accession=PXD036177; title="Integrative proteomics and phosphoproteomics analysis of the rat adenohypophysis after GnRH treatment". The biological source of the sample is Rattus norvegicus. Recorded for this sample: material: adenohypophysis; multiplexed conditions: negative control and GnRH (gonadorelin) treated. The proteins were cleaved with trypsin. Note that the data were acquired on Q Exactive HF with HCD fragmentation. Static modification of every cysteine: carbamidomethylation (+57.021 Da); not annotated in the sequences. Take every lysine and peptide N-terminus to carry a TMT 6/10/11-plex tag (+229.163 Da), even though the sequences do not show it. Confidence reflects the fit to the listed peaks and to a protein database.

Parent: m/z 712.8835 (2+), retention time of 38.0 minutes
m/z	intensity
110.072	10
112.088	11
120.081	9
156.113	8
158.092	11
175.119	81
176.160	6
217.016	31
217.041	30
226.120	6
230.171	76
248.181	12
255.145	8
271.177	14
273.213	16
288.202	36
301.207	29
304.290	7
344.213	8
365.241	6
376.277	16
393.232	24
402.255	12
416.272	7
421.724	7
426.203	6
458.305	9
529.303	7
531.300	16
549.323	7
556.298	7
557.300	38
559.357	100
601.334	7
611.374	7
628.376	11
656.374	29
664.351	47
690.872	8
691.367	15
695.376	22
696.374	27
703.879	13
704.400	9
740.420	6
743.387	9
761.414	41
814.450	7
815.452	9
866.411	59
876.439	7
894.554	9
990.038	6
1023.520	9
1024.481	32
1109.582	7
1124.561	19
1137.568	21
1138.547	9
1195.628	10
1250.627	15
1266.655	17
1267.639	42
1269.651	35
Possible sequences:
  ATFDSDTGLLR [0.99]
Modifications: only the fixed ones; Calculated mass: 1423.7510 Da; Precursor mass error: +1.0 ppm; Explained intensity: 56%; Backbone bonds with an ion: 9 of 10; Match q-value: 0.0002; Organism: Rattus norvegicus; Measured neutral mass: 1423.752 Da; Residues whose order the peaks leave open: S5-D6
Fragment ions:
- y1+ +R, 175.119
- y2+ +L, 288.202
- y4+ +GL, 458.305
- y5+ +T, 559.357
- y7+ +SD, 761.414
- y8+ +D, 876.439
- y9+ +F, 1023.520
- y10+ +T, 1124.561
- b1+ +A, 301.207
- b2+ +T, 402.255
- b3+ +F, 549.323
- b4+ +D, 664.351
- b6+ +SD, 866.411
- b8+ +TG, 1024.481
- b9+ +L, 1137.568
- y1-NH3+, 158.092
- y2-NH3+, 271.177
- y6-H2O+, 656.374
- a1+, 273.213
- precursor-H2O++, 703.879
- immonium R-NH3, 112.088
- immonium F, 120.081
- tag ion, 230.171